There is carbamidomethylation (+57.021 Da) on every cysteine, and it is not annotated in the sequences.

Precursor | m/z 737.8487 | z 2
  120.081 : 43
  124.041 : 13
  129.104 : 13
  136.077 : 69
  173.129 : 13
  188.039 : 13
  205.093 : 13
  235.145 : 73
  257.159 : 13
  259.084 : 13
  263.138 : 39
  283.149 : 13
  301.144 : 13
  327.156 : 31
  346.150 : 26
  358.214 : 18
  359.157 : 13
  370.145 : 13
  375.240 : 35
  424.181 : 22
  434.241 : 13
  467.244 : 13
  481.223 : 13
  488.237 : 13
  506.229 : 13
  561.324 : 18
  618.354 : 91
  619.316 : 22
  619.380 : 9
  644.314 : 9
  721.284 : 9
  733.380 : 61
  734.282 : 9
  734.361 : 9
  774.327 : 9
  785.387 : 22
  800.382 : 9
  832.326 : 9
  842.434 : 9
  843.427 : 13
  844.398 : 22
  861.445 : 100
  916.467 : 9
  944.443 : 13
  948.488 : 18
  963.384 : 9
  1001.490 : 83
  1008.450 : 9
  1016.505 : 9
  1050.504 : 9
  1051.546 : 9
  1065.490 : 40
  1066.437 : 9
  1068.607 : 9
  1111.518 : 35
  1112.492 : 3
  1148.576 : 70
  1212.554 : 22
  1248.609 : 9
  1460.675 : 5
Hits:
1. VYFGM[+15.9949]QDGSVTVR | highly likely, 90%
Calculated mass: 1473.6922 Da
Bond coverage: 7 of 12
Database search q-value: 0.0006
Protein: Ribose-5-phosphate isomerase (RPIA, G1TUG7)
Protein positions: 294-306
Species: Oryctolagus cuniculus
Precursor neutral mass: 1473.683 Da
Order not fixed by the main ion series: V1-Y2, G4-M5, S9-V10, T11-R13
Fragment assignments:
  120.08 F immonium
  136.08 Y immonium
  235.15 a2
  257.16 y2-17
  263.14 b2
  358.21 y3-17
  359.16 internal DGSV
  375.24 y3
  561.32 y5
  618.35 y6
  733.38 y7
  843.43 y8-18
  844.40 y8-17
  861.45 y8
  1001.49 y10-64
  1065.49 y10
  1212.55 y11

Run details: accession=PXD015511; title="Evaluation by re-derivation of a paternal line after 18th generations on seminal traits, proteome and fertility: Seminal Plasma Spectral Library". The material is from Oryctolagus cuniculus. The sample: strain: paternal line R; material: seminal plasma; extract: 1D SDS-PAGE gel slices, in-gel trypsin digest. Proteins were subjected to digestion with trypsin. Instrument of acquisition: TripleTOF 5600.